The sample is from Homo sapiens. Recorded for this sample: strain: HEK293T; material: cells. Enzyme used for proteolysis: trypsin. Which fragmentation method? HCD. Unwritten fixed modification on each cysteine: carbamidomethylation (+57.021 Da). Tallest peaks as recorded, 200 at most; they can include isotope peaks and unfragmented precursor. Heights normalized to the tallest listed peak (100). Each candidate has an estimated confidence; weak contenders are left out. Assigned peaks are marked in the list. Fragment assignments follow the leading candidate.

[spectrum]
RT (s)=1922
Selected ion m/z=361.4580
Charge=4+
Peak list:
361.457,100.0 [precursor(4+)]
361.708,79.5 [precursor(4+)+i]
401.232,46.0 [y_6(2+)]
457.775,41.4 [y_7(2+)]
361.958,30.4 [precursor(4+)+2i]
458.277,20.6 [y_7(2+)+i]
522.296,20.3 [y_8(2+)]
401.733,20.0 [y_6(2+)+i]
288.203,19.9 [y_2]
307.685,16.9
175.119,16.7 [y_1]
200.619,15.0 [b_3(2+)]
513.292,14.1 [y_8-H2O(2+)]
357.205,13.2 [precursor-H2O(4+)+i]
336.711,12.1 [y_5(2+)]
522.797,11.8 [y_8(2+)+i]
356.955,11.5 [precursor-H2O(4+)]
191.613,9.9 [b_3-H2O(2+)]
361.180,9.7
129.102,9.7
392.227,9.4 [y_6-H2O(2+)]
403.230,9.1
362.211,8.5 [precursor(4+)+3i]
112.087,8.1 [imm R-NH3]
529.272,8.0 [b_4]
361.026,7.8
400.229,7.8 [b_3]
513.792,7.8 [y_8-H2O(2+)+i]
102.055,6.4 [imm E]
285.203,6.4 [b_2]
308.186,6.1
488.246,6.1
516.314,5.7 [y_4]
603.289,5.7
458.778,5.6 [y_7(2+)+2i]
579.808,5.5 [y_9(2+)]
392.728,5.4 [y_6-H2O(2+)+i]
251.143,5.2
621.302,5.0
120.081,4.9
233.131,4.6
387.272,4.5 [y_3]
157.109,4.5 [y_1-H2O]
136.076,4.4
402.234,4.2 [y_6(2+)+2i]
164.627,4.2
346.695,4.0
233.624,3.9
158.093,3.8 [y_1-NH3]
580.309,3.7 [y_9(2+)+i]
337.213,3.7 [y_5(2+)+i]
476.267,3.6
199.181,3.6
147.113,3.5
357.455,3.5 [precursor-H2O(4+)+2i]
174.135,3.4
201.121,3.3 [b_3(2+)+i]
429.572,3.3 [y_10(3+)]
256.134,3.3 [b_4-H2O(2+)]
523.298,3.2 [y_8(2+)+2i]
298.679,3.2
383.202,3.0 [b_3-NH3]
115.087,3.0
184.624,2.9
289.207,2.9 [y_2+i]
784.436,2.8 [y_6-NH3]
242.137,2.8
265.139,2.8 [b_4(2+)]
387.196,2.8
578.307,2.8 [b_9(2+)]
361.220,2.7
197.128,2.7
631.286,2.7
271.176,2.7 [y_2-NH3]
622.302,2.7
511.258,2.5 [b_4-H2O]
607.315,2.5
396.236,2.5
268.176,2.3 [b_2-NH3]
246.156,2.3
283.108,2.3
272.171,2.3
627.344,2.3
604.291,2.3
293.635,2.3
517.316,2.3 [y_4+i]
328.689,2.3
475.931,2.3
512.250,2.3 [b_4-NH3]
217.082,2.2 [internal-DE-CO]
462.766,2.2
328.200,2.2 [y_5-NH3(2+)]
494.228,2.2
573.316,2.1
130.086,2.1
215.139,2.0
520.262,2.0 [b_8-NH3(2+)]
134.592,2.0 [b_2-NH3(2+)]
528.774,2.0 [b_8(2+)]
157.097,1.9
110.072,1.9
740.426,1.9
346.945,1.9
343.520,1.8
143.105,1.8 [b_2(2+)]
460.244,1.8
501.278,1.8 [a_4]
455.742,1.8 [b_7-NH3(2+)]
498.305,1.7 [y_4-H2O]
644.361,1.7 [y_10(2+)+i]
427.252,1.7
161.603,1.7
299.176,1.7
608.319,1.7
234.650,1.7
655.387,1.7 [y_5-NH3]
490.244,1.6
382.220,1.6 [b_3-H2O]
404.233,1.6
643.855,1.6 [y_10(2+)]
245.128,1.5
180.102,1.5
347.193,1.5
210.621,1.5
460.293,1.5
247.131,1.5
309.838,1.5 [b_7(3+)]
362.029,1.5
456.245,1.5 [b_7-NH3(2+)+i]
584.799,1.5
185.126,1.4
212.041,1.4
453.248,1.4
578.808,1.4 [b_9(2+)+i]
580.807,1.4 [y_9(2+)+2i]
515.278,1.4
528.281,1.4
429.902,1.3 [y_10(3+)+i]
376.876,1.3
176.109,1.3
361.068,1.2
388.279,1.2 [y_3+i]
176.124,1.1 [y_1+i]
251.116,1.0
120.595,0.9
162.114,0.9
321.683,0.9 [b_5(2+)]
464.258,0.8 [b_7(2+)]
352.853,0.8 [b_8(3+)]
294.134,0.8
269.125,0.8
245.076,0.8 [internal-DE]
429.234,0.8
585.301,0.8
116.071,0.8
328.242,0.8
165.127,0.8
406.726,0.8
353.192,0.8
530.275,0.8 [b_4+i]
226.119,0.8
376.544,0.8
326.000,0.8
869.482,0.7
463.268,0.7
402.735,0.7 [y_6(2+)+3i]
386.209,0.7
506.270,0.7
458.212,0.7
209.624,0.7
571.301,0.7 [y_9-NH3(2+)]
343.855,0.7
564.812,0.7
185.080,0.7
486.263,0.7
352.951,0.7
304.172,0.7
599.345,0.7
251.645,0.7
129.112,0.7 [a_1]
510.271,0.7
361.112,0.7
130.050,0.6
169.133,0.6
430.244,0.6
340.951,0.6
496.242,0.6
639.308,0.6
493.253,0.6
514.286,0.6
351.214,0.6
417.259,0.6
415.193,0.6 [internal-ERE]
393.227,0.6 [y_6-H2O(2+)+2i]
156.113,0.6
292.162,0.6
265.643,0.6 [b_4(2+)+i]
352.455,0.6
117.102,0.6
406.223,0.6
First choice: RKDEIEREVLR
Match confidence: very high
Protein match: Arginine and glutamate-rich protein 1 (ARGLU1, Q9NWB6); Location: 149-159; Taxon: Homo sapiens; Order not fixed by the main ion series: none